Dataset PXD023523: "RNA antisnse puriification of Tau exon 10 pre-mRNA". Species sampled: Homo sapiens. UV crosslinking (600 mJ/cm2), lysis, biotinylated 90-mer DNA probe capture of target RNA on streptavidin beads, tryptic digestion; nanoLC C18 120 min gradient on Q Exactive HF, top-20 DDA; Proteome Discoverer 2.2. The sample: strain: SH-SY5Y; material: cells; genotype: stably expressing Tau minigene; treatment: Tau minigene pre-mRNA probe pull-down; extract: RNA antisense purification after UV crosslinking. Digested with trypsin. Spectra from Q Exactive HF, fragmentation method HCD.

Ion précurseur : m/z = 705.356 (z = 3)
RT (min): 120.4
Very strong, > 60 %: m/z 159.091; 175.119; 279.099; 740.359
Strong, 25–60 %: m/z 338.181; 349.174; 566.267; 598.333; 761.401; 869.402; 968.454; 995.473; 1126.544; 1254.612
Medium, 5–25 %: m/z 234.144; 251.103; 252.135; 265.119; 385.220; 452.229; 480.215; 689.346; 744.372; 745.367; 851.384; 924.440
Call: AAK(+43.01)AVNYVGAGTVEFIMDSK
How sure: likely, 80%
Competing matches: (+43.01)-AAKAVNYVGAGTVEFIMDSK, long shot, 5%
Same sequence; the site is what is uncertain.
Organism: Homo sapiens
Labelled peaks (top candidate): 234.14 is y2 +SK, 349.17 is y3 +D, 480.22 is y4 +M, 740.36 is y6 +FI, 869.40 is y7 +E, 1126.54 is y10 +GTV, 1254.61 is y12 +GA, 385.22 is b4, 598.33 is b6 +VN, 761.40 is b7 +Y, 851.38 is y7-H2O, 744.37 is b7-NH3